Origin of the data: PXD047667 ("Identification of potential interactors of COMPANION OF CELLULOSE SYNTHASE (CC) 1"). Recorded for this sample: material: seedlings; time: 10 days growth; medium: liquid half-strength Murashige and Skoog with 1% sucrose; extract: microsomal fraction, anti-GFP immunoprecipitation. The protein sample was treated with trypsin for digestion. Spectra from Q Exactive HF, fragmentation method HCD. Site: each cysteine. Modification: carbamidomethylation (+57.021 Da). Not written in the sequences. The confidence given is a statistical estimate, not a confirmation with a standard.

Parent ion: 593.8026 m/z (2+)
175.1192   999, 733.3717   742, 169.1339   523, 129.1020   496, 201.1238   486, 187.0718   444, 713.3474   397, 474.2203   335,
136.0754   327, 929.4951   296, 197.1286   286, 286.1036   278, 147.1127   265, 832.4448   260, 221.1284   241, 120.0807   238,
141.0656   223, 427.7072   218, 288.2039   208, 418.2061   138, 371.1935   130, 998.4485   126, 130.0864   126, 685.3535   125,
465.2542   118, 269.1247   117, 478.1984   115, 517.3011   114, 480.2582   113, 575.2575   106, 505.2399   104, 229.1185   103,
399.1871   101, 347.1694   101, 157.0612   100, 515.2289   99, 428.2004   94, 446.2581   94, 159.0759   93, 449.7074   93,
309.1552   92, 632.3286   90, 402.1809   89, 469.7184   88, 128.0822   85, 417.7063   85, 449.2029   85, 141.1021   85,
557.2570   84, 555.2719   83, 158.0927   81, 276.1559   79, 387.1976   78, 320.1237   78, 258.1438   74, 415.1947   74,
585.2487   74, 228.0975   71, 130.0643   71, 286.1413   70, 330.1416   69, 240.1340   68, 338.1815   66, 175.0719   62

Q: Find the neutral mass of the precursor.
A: Applying (m/z − 1.00728) × 2 yields 1185.591 Da.

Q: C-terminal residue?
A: Lysine (K)

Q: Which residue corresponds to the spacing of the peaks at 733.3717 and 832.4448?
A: The spacing comes out at 99.0731. That corresponds to valine (V), residue mass 99.0684.

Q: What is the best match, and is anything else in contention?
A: ADAPVTDAAVEK
Estimated probability: 99%
Runners-up: -

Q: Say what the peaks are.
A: 733.37: y7 | 129.10: y1-18 | 187.07: b2 | 929.50: y9 | 147.11: y1 | 832.44: y8 | 371.19: internal-AAVE | 130.09: y1-17 | 465.25: y9^2+ | 517.30: y5 | 446.26: y4 | 159.08: a2 | 632.33: y6 | 555.27: b6 | 276.16: y2 | 258.14: y2-18

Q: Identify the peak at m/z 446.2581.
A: m/z 446.2581 represents y4, namely the last 4 residues (AVEK), charge 1+.

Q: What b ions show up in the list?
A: b2 and b6.

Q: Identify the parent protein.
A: Histone H1.1 (At1g06760, P26568), residues 18 to 29; number of other genes with the same peptide: 2.

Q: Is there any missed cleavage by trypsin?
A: There are none.